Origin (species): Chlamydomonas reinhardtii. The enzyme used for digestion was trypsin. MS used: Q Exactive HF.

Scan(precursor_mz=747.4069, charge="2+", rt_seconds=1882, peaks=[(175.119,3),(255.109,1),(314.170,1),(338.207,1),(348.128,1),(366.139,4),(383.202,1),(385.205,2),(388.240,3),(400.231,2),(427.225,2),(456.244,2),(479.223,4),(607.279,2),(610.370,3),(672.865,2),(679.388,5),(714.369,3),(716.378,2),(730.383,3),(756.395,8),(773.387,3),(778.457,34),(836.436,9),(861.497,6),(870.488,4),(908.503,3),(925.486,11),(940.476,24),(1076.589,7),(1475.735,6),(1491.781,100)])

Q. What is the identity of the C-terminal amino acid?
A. R = arginine.

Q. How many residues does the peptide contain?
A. Residues: 14.

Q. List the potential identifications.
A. ALEAAIM[+15.9949]PAPLPQR [highly likely]

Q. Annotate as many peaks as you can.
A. 175.119 y1, 314.170 b3, 383.202 y3-17, 385.205 b4, 400.231 y3, 456.244 b5, 610.370 y5, 778.457 y7, 861.497 y8-64, 925.486 y8, 1076.589 b11-18